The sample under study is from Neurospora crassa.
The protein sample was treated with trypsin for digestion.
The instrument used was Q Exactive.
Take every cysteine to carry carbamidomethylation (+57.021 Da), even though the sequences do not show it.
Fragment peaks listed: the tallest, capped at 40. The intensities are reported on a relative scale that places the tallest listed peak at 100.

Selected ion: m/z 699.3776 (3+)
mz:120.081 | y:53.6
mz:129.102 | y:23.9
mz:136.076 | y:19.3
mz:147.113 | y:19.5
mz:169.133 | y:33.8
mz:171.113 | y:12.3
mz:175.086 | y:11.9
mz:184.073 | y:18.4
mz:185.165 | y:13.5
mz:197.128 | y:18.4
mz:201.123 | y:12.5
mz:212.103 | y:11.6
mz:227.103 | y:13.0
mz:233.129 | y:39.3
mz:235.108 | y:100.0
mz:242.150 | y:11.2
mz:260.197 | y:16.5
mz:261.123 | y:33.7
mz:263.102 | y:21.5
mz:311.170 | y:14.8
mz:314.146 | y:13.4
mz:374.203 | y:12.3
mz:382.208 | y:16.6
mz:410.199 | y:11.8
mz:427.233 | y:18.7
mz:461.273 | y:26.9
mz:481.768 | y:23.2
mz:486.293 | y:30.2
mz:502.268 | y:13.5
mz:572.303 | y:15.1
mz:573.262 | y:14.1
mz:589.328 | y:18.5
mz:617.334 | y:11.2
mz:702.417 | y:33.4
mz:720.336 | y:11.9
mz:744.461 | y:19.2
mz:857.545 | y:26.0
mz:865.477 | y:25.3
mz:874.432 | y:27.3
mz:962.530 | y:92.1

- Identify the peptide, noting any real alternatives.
  1) DFGGPVFTSILPYLQSNLK (very strong)

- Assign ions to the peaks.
  a2 (235.11); y8 (962.53); imm. F (120.08); internal-PY-CO (233.13); internal-PV-CO (169.13); internal-PY (261.12); y6 (702.42); y4 (461.27); y7 (865.48); y1-H2O (129.10); y8²⁺ (481.77); b2 (263.10); y1 (147.11); imm. Y (136.08); y5 (589.33); internal-PV (197.13); y2 (260.20); y5-NH3 (572.30); internal-GGPV (311.17); b6 (573.26); internal-PYLQ (502.27); internal-SI (201.12); b7 (720.34); internal-GGP (212.10); internal-LQ (242.15)